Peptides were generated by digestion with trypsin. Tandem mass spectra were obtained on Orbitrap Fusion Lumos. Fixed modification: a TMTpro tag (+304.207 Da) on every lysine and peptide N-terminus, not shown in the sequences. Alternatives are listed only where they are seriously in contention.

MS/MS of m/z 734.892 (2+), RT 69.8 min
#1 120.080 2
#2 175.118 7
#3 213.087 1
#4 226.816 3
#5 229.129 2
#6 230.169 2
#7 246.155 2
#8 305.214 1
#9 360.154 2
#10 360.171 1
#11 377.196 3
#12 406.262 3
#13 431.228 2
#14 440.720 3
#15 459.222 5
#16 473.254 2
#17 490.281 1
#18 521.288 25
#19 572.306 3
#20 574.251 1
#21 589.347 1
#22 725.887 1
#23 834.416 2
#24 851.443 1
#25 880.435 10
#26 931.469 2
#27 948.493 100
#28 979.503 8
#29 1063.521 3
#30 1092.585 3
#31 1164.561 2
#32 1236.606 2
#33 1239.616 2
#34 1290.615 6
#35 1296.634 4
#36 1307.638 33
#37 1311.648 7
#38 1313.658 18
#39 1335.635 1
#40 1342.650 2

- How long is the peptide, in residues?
  The peptide has 10 residues.

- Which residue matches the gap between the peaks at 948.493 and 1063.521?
  The gap equals 115.028 and corresponds to aspartate (D), which has a residue mass of 115.027.

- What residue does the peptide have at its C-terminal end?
  Arginine, written R.

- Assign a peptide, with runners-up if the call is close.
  {"TDPDFVIMAR": "very high"}

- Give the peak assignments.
  - 120.080: imm. F
- 175.118: y1
- 213.087: internal DP
- 229.129: y2-NH3
- 246.155: y2
- 305.214: tag ion
- 360.154: internal PDF
- 360.171: y3-NH3
- 377.196: y3
- 406.262: b1
- 459.222: internal PDFV
- 473.254: y4-NH3
- 490.281: y4
- 521.288: b2
- 572.306: internal PDFVI
- 589.347: y5
- 725.887: precursor-H2O^2
- 834.416: y7-NH3
- 851.443: y7
- 880.435: b5
- 931.469: y8-NH3
- 948.493: y8
- 979.503: b6
- 1063.521: y9
- 1092.585: b7

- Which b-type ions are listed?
  b1, b2, b5, b6 and b7.

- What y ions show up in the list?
  y1, y2, y3, y4, y5, y7, y8 and y9.

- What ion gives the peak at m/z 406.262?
  The peak at m/z 406.262 is b1: the first residue (T), charge 1+.